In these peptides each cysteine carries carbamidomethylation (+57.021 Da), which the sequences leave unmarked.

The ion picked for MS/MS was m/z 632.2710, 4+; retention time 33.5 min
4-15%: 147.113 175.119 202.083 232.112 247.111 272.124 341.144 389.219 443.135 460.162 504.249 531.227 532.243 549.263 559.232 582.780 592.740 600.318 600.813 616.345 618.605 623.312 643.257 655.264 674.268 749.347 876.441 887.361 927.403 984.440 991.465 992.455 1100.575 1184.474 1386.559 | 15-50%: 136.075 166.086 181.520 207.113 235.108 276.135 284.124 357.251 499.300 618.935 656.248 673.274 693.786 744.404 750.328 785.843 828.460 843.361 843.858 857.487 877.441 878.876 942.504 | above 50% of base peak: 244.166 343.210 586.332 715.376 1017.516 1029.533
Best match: QCNGVGGPADALTTCHDCDGHGVK (99%)
Modified residues: only the fixed ones
Formula: C99H156N34O38S3
Monoisotopic mass: 2525.0482 Da
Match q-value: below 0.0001
Taxon: Toxoplasma gondii
Stretches of unproven order: Q1-G4, C15-H16, D17-V23
Peak identities: [(147.113, "y1"), (284.124, "internal-PAD"), (443.135, "b4-NH3"), (460.162, "b4"), (559.232, "b5"), (592.740, "y10²⁺"), (618.605, "y17³⁺"), (618.935, "y17³⁺ iso1"), (643.257, "y11²⁺"), (655.264, "b7-H2O"), (656.248, "b7-NH3"), (673.274, "b7"), (693.786, "y12²⁺"), (750.328, "y13²⁺"), (785.843, "y14²⁺"), (843.361, "y15²⁺"), (843.858, "y15²⁺ iso1"), (878.876, "y16²⁺"), (887.361, "y8"), (927.403, "y17²⁺"), (1184.474, "y10"), (1386.559, "y12")]

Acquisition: Species of origin: Toxoplasma gondii ME49. Conditions of this sample: strain: ME49; extract: in-gel tryptic digest. Proteins were cut into peptides with trypsin. Spectra from Orbitrap Eclipse.